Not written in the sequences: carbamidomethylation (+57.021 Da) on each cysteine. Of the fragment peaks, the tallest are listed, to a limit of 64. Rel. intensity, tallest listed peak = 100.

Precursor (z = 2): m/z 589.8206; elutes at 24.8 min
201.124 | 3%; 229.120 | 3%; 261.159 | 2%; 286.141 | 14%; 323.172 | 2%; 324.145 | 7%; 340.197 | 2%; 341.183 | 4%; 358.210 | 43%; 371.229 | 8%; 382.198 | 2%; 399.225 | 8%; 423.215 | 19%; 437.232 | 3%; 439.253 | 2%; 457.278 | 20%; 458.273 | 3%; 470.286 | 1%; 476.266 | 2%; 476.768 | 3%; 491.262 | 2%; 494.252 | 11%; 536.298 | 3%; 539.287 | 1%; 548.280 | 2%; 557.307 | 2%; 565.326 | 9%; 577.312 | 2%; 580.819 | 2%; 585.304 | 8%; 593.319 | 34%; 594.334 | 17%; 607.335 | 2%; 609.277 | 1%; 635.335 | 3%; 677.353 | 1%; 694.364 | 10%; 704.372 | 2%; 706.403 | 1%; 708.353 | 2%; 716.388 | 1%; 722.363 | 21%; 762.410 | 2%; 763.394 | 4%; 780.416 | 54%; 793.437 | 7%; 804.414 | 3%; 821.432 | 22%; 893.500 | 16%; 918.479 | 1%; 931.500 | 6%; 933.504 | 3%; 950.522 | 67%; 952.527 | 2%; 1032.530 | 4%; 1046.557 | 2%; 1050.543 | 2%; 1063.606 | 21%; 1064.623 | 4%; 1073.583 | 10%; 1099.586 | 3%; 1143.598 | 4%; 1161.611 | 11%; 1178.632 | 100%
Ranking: {"DLGIWHVPNK": "99%"}
Modified residues: none
Theoretical neutral mass: 1177.6244 Da
Precursor mass error: +1.9 ppm
Cleavages seen: 9 of 9
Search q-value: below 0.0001
Matched peaks: 261.159: y2, 358.210: y3, 457.278: y4, 594.334: y5, 780.416: y6, 893.500: y7, 950.522: y8, 1063.606: y9, 229.120: b2, 286.141: b3, 399.225: b4, 585.304: b5, 722.363: b6, 821.432: b7, 918.479: b8, 1032.530: b9, 340.197: y3-H2O, 341.183: y3-NH3, 577.312: y5-NH3, 763.394: y6-NH3, 382.198: y6-NH3(2+), 933.504: y8-NH3, 201.124: a2, 371.229: a4, 557.307: a5, 694.364: a6, 793.437: a7, 580.819: parent-H2O(2+), 1178.632: parent, 324.145: WH internal, 423.215: WHV internal, 437.232: IWH internal, 494.252: GIWH internal, 536.298: IWHV internal

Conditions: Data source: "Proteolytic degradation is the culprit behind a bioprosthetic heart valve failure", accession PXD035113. This one is from Homo sapiens. Protein cleavage by trypsin. Run on maXis.